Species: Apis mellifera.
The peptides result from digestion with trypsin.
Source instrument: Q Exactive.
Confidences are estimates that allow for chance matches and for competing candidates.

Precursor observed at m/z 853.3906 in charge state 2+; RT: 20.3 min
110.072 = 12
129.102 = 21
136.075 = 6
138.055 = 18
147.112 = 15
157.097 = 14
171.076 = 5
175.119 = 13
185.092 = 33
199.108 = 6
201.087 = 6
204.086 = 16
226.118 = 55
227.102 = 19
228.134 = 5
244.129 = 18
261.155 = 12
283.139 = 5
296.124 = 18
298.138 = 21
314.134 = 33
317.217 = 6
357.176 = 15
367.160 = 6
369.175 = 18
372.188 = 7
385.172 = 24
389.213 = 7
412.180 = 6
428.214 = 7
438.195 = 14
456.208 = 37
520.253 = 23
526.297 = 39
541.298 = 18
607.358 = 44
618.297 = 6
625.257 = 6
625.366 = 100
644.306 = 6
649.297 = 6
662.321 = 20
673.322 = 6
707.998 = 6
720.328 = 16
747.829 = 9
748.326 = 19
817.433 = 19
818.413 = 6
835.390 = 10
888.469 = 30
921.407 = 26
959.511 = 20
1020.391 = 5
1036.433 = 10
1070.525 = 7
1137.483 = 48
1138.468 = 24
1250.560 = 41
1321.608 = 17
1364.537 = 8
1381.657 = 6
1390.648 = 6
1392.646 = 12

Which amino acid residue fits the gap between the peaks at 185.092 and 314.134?
The observed gap, 129.042, agrees with the residue mass of glutamate (E), 129.043.

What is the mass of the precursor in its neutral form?
1704.767 Da = 2 × (m/z − 1.00728).

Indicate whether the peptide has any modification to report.
None.

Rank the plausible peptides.
- SPEAAITDSNAEMQNK	0.99

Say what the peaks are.
y1 +K	147.11
y2 +N	261.16
y3 +Q	389.21
y4 +M	520.25
y5 +E	649.30
y6 +A	720.33
y8 +SN	921.41
y9 +D	1036.43
y10 +T	1137.48
y11 +I	1250.56
y12 +A	1321.61
y13 +A	1392.65
b2 +SP	185.09
b3 +E	314.13
b4 +A	385.17
b5 +A	456.21
y1-H2O	129.10
y2-NH3	244.13
y3-NH3	372.19
b3-H2O	296.12
b4-H2O	367.16
b5-H2O	438.20
a2	157.10
a4	357.18
a5	428.21
internal-PEA	298.14
internal-PEAA	369.18

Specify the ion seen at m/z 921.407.
mz=921.407; ion=y8; description=the last 8 residues (SNAEMQNK), charge 1+

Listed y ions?
y1, y2, y3, y4, y5, y6, y8, y9, y10, y11, y12 and y13.

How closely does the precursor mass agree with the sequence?
Theoretical m/z 853.3885; mass error +2.4 ppm.

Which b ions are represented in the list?
b2, b3, b4 and b5.